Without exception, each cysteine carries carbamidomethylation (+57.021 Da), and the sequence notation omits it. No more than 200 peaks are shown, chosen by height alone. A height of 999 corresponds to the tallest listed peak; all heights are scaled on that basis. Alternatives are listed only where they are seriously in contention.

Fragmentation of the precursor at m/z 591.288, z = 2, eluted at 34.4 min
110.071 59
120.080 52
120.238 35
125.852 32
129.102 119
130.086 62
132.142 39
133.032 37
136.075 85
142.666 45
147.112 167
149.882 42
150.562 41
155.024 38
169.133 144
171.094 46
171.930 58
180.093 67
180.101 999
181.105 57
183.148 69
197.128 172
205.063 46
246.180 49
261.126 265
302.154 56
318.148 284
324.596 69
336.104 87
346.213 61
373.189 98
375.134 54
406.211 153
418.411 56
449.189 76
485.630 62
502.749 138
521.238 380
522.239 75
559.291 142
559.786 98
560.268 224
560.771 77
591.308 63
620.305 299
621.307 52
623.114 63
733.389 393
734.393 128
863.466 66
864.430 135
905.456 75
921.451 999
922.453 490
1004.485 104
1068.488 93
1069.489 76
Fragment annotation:
y1+ 147.112
y2+ 246.180
y3+ 406.211
y4+ 521.238
y5+ 620.305
y6+ 733.389
y7+ 864.430
y8+ 921.451
y9+ 1068.488
b2+ 261.126
b3+ 318.148
b4+ 449.189
y1-H2O+ 129.102
y1-NH3+ 130.086
y9-CH4SO+ 1004.485
b2-CH4SO+ 197.128
p-CH4SO++ 559.291
int. M(ox)G 205.063
int. GML 302.154
int. M(ox)GM 336.104
int. VDC 375.134
y4+ isotope 522.239
y5+ isotope 621.307
y6+ isotope 734.393
y8+ isotope 922.453
y9+ isotope 1069.489
Proposed sequence: LM(ox)GMLVDCVK
Posterior probability: 99%
Not ruled out: n/a
Mods: oxidation on M2; Formula: C49H88N12O15S3; Share of listed intensity explained: 62%; Cleavages seen: 9 of 9; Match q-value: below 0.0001; Organism: Flavobacterium johnsoniae; Neutral mass: 1180.561 Da

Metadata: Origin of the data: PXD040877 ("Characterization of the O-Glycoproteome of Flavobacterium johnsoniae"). The sample was prepared from Flavobacterium johnsoniae UW101. Recorded for this sample: strain: UW101; extract: SDS-PAGE gel bands, trypsin digest. For digestion, trypsin was used. MS instrument: Orbitrap Fusion Lumos.